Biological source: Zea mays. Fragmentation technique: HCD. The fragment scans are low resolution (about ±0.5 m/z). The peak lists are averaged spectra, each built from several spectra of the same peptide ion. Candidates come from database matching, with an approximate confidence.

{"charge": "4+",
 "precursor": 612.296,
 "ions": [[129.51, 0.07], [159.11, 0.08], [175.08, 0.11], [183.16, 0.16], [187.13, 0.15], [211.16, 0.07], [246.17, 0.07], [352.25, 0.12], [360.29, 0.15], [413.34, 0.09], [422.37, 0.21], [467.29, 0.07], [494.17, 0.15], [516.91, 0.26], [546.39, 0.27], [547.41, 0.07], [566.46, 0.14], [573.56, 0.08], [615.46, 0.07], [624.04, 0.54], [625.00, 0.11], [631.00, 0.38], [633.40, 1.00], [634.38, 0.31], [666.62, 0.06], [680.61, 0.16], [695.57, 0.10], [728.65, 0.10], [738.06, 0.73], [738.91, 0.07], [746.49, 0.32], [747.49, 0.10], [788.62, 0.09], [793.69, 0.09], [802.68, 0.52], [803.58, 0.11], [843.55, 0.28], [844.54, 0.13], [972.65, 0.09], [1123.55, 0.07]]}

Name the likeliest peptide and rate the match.
#1 TLHDVLHEGEDLDEPLSWNAR [99%]

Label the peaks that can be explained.
159.11: imm W, 175.08: y1+, 246.17: y2+, 352.25: b3+, 360.29: y3+, 422.37: y7++, 467.29: b4+, 546.39: y4+, 547.41: y4+ M+1, 566.46: b5+ or b10++, 624.04: b11++, 633.40: y5+, 634.38: y5+ M+1, 680.61: b12++, 738.06: b13++, 746.49: y6+, 747.49: y6+ M+1, 788.62: a7+, 793.69: b14-H2O++, 802.68: b14++, 843.55: y7+, 844.54: y7+ M+1, 972.65: y8+

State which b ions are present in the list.
b3, b4, b11, b12, b13 and b14.

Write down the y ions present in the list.
y1, y2, y3, y4, y5, y6, y7 and y8.

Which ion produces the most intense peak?
The signal at m/z 633.40 is annotated y5+: the last 5 residues (SWNAR), charge 1+.

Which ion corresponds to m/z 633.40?
Peak at m/z 633.40, assigned y5+: the last 5 residues (SWNAR), charge 1+.